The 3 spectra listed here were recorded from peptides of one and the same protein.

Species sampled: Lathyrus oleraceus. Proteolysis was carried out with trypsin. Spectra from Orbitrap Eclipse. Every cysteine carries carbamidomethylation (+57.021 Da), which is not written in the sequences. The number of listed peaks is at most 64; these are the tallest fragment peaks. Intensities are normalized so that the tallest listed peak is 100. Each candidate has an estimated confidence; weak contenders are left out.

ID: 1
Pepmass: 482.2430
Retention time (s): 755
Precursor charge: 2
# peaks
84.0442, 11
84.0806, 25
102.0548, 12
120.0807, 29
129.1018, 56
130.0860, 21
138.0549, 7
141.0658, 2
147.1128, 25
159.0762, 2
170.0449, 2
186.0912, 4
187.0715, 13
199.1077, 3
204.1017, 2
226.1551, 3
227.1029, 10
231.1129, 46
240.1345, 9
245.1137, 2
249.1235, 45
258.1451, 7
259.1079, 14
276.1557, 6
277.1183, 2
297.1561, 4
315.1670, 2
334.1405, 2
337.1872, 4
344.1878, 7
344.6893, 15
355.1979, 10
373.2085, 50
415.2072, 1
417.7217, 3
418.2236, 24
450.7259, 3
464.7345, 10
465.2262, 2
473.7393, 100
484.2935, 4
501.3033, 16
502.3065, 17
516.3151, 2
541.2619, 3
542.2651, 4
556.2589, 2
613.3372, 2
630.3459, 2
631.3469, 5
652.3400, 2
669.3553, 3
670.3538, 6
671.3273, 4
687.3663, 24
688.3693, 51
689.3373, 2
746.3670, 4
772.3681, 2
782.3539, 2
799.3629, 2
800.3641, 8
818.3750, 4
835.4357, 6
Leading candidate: EFGEKPEK (99%)
Annotated peaks: 84.0442 -> imm(E-H2O) | 84.0806 -> imm(K-NH3) | 102.0548 -> a1 | 120.0807 -> imm(F) | 129.1018 -> y1-H2O | 130.0860 -> y1-NH3 | 147.1128 -> y1 | 249.1235 -> a2 | 258.1451 -> y2-H2O | 259.1079 -> b2-H2O | 276.1557 -> y2 | 277.1183 -> b2 | 297.1561 -> int(GEK-H2O) | 315.1670 -> int(GEK) | 334.1405 -> b3 | 344.1878 -> y6++ | 355.1979 -> y3-H2O | 373.2085 -> y3 | 417.7217 -> y7++ | 501.3033 -> y4 | 630.3459 -> y5 | 669.3553 -> y6-H2O | 687.3663 -> y6 | 799.3629 -> b7-H2O

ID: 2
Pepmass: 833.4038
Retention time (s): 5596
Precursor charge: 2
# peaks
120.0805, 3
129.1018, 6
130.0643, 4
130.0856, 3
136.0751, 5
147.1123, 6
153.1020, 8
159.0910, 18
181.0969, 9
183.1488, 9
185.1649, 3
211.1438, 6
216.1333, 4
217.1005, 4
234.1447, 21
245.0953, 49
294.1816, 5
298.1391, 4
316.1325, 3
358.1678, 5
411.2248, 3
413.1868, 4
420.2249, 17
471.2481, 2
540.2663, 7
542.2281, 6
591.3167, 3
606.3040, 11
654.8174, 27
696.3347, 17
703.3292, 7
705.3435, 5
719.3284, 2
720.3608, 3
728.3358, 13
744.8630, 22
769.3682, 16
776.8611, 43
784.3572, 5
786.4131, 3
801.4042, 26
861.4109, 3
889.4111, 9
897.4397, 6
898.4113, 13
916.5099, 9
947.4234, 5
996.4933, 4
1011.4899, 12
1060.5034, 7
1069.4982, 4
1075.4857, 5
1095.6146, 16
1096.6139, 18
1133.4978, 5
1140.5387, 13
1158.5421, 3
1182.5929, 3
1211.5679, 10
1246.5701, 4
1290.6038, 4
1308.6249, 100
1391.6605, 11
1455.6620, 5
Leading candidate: IPM(+15.99)PAELEYWWSK (99%)
Annotated peaks: 129.1018 -> y1-H2O | 130.0856 -> y1-NH3 | 136.0751 -> imm(Y) | 147.1123 -> y1 | 159.0910 -> imm(W) | 183.1488 -> a2 | 211.1438 -> b2 | 216.1333 -> y2-H2O | 217.1005 -> int(PM(+15.99)-CO) | 234.1447 -> y2 | 245.0953 -> int(PM(+15.99)) | 294.1816 -> b3-CH4SO | 298.1391 -> int(PAE) | 316.1325 -> int(M(+15.99)PA) | 411.2248 -> int(PAEL) | 413.1868 -> int(PM(+15.99)PA) | 420.2249 -> y3 | 540.2663 -> int(PAELE) | 542.2281 -> int(PM(+15.99)PAE) | 591.3167 -> b6-CH4SO | 606.3040 -> y4 | 654.8174 -> y10++ | 696.3347 -> y11-CH4SO++ | 703.3292 -> int(PAELEY) | 719.3284 -> y11-H2O++ | 728.3358 -> y11++ | 744.8630 -> y12-CH4SO++ | 769.3682 -> y5 | 776.8611 -> y12++ | 801.4042 -> parent-CH4SO++ | 897.4397 -> b8 | 898.4113 -> y6 | 1011.4899 -> y7 | 1060.5034 -> b9 | 1140.5387 -> y8 | 1211.5679 -> y9 | 1308.6249 -> y10 | 1391.6605 -> y11-CH4SO | 1455.6620 -> y11

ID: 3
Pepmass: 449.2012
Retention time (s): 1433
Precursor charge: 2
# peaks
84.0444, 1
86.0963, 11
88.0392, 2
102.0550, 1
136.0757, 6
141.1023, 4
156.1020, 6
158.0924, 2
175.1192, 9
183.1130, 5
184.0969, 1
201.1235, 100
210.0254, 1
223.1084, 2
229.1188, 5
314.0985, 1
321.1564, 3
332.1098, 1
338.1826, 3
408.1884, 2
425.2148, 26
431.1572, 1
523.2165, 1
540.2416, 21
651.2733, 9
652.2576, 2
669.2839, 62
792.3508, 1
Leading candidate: DIEDSYR (99%)
Annotated peaks: 84.0444 -> imm(E-H2O) | 86.0963 -> imm(L/I) | 88.0392 -> a1 | 102.0550 -> imm(E) | 136.0757 -> imm(Y) | 158.0924 -> y1-NH3 | 175.1192 -> y1 | 201.1235 -> a2 | 229.1188 -> b2 | 314.0985 -> int(EDS-H2O) | 321.1564 -> y2-NH3 | 332.1098 -> int(EDS) | 338.1826 -> y2 | 408.1884 -> y3-NH3 | 425.2148 -> y3 | 523.2165 -> y4-NH3 | 540.2416 -> y4 | 651.2733 -> y5-H2O | 652.2576 -> y5-NH3 | 669.2839 -> y5

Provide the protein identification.
Protein TIC 100 (KIW84_057159, A0A9D4X3G5, Pisum sativum).

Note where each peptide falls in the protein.
DIEDSYR (285-291), EFGEKPEK (310-317), IPMPAELEYWWSK (453-465).

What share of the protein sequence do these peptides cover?
28 of its 829 residues (3%).